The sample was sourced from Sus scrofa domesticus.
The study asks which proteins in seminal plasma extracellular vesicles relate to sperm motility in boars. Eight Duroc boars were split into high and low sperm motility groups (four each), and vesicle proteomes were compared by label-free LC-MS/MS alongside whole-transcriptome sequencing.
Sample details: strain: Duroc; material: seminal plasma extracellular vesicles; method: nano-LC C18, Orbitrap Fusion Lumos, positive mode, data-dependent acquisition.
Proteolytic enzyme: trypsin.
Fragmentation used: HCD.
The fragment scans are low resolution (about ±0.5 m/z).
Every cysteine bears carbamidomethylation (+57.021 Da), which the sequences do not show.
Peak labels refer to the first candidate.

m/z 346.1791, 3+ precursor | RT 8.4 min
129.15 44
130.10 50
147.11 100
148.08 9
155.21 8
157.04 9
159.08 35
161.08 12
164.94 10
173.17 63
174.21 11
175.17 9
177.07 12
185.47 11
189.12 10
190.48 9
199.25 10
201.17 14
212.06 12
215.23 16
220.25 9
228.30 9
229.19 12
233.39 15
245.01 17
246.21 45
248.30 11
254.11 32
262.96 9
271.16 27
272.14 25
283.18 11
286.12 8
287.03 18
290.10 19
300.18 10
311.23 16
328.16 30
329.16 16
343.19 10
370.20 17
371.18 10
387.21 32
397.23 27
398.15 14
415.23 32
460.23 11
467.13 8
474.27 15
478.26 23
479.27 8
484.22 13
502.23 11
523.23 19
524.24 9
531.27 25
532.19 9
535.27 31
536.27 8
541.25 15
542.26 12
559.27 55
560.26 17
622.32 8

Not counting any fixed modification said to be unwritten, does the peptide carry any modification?
No reportable modification.

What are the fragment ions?
147.11,y1+ +K
246.21,y2+ +V
478.26,y4+ +MT
535.27,y5+ +G
622.32,y6+ +S
271.16,b2+ +NR
328.16,b3+ +G
415.23,b4+ +S
502.23,b5+ +S
559.27,b6+ +G
129.15,y1-H2O+
130.10,y1-NH3+
229.19,y2-NH3+
460.23,y4-H2O+
254.11,b2-NH3+
397.23,b4-H2O+
300.18,a3+
387.21,b8-H2O++ or a4+
479.27,y4+ 13C
536.27,y5+ 13C
560.26,b6+ 13C

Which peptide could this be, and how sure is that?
{"NRGSSGMTVK": "almost certain"}